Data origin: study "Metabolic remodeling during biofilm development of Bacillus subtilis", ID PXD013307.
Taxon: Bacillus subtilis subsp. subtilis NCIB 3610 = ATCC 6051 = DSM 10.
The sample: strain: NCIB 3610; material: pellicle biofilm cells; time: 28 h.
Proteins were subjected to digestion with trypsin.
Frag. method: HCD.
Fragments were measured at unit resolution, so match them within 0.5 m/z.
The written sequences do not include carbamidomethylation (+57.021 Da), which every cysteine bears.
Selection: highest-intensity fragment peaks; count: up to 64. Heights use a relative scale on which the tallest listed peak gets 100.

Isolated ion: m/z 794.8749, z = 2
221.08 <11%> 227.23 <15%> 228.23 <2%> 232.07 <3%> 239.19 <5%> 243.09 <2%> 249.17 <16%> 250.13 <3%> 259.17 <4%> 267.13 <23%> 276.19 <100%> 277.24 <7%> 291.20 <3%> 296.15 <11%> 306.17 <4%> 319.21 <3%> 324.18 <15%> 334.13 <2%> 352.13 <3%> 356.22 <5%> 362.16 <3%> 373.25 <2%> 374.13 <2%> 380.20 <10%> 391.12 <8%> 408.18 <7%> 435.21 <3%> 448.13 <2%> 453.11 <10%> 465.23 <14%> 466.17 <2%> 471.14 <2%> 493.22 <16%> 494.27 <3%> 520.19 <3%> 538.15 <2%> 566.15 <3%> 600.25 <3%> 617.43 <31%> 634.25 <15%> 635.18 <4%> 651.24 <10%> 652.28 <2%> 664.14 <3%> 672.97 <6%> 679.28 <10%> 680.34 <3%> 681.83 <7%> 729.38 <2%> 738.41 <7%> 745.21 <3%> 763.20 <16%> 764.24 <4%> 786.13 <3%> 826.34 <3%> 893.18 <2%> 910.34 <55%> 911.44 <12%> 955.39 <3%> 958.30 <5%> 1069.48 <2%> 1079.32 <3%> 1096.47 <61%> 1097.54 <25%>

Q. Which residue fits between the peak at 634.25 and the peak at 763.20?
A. For a gap of 128.95, the match is glutamate (E), with residue mass 129.04.

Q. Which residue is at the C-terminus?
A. Arginine, i.e. R.

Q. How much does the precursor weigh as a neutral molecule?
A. Subtract 1.00728 from the m/z and multiply the result by 2: 1587.735 Da.

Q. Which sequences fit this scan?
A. ILEHWFENEDTR
Match probability: 0.99

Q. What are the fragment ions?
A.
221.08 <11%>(n/a) 227.23 <15%>(b2) 228.23 <2%>(n/a) 232.07 <3%>(n/a) 239.19 <5%>(n/a) 243.09 <2%>(n/a) 249.17 <16%>(n/a) 250.13 <3%>(n/a) 259.17 <4%>(y2-NH3) 267.13 <23%>(n/a) 276.19 <100%>(y2) 277.24 <7%>(n/a) 291.20 <3%>(n/a) 296.15 <11%>(n/a) 306.17 <4%>(n/a) 319.21 <3%>(n/a) 324.18 <15%>(n/a) 334.13 <2%>(n/a) 352.13 <3%>(n/a) 356.22 <5%>(b3) 362.16 <3%>(n/a) 373.25 <2%>(n/a) 374.13 <2%>(y3-NH3) 380.20 <10%>(n/a) 391.12 <8%>(y3) 408.18 <7%>(n/a) 435.21 <3%>(n/a) 448.13 <2%>(n/a) 453.11 <10%>(n/a) 465.23 <14%>(a4) 466.17 <2%>(n/a) 471.14 <2%>(n/a) 493.22 <16%>(b4) 494.27 <3%>(b4 iso1) 520.19 <3%>(y4) 538.15 <2%>(n/a) 566.15 <3%>(n/a) 600.25 <3%>(n/a) 617.43 <31%>(y9²⁺) 634.25 <15%>(y5) 635.18 <4%>(y5 iso1) 651.24 <10%>(a5) 652.28 <2%>(n/a) 664.14 <3%>(n/a) 672.97 <6%>(n/a) 679.28 <10%>(b5) 680.34 <3%>(b5 iso1) 681.83 <7%>(y10²⁺) 729.38 <2%>(n/a) 738.41 <7%>(y11²⁺) 745.21 <3%>(y6-H2O) 763.20 <16%>(y6) 764.24 <4%>(y6 iso1) 786.13 <3%>(n/a) 826.34 <3%>(b6) 893.18 <2%>(n/a) 910.34 <55%>(y7) 911.44 <12%>(y7 iso1) 955.39 <3%>(b7) 958.30 <5%>(n/a) 1069.48 <2%>(b8) 1079.32 <3%>(y8-NH3) 1096.47 <61%>(y8) 1097.54 <25%>(y8 iso1)